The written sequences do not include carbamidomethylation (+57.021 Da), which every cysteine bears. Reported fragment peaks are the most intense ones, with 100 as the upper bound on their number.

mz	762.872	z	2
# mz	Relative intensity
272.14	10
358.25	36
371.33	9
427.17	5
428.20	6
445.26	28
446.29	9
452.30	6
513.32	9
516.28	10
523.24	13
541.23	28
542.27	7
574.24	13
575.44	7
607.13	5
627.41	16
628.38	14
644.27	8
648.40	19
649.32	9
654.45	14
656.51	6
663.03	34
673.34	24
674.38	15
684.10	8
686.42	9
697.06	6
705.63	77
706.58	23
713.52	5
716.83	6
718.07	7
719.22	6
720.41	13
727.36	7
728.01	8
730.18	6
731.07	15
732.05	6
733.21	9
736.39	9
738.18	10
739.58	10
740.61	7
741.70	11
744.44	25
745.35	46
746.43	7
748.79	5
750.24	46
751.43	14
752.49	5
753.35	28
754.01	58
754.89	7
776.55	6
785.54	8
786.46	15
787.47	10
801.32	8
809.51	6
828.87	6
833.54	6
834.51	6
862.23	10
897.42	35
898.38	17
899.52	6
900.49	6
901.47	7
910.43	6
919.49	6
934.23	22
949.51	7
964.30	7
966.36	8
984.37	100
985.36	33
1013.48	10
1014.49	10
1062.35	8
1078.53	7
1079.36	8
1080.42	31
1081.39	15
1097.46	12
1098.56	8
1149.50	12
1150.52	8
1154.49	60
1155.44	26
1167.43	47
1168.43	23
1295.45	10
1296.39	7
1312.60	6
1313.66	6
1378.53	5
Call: AEAVGISFSM[Oxidation]ASPNK
Probability correct: 99%
Other candidates: none close
Chemical formula: C65H105N17O23S; Calculated mass: 1523.7290 Da; Share of listed intensity explained: 53%; Bonds covered: 13 of 14; Protein: ATP synthase subunit delta, mitochondrial (CGI_10004572, K1PQJ9); Position in protein: 33-47; Protein's organism: Magallana gigas; Order not shown by the fragments: P13-N14
Explained peaks:
358.25 → y3 +PNK
445.26 → y4 +S
516.28 → y5 +A
750.24 → y7 +SM[Oxidation]
897.42 → y8 +F
984.37 → y9 +S
1097.46 → y10 +I
1154.49 → y11 +G
627.41 → y12++ +V
663.03 → y13++ +A
727.36 → y14++ +E
272.14 → b3 +AEA
541.23 → b6 +VGI
862.23 → b9 +SFS
1080.42 → b11 +M[Oxidation]A
1167.43 → b12 +S
1378.53 → b14 +PN
427.17 → y4-H2O
733.21 → y7-NH3
966.36 → y9-H2O
523.24 → b6-H2O
1062.35 → b11-H2O
1149.50 → b12-H2O
513.32 → a6
754.01 → precursor-H2O++
446.29 → y4 13C
542.27 → b6 13C
751.43 → y7 13C
898.38 → y8 13C
985.36 → y9 13C
1081.39 → b11 13C
1098.56 → y10 13C
1150.52 → b12-H2O 13C
1155.44 → y11 13C
1168.43 → b12 13C

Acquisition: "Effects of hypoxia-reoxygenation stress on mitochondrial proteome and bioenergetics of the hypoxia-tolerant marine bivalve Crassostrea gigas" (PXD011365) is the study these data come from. Organism of origin: Magallana gigas. Proteins were digested with trypsin. The method of fragmentation was CID. Fragments were measured at unit resolution, so match them within 0.5 m/z.